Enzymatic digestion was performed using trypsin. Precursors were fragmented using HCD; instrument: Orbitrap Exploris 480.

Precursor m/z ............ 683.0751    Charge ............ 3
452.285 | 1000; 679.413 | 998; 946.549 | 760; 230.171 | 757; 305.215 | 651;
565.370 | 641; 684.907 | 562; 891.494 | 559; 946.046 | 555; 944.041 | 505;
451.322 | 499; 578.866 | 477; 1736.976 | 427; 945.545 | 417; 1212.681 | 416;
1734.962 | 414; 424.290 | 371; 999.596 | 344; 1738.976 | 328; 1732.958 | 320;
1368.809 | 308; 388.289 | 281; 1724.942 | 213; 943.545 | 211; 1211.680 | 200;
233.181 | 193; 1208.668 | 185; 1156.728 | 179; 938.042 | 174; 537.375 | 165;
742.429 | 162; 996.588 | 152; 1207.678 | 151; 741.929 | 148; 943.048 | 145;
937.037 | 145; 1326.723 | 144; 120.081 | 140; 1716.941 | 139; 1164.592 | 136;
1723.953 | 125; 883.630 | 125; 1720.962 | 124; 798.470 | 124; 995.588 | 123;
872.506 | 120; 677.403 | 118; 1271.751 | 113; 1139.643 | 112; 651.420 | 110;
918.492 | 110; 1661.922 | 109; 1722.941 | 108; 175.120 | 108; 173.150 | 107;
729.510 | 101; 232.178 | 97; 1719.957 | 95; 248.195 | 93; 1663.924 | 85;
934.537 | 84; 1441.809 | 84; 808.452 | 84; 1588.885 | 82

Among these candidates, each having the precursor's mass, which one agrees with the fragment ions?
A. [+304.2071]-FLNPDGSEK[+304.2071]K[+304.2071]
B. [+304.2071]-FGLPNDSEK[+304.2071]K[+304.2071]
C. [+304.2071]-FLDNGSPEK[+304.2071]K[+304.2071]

Option: A; peptide: [+304.2071]-FLNPDGSEK[+304.2071]K[+304.2071]. Matched b and y ions by option: 14 for A, 5 for B and 7 for C.

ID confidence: firm, 99%
Marked peaks: 451.322 [y1+ +K[+304.2071]], 883.630 [y2+ +K[+304.2071]], 1156.728 [y5+ +GSE], 578.866 [y5++], 1271.751 [y6+ +D], 1368.809 [y7+ +P], 684.907 [y7++], 741.929 [y8++ +N], 798.470 [y9++ +L], 452.285 [b1+ +[+304.2071]-F], 565.370 [b2+ +L], 679.413 [b3+ +N], 891.494 [b5+ +PD], 1164.592 [b8+ +GSE], 424.290 [a1+], 537.375 [a2+], 651.420 [a3+], 677.403 [parent-NH3+++], 918.492 [int(PDGSEK[+304.2071])], 120.081 [F immonium], 305.215 [intact tag], 742.429 [y8++ isotope]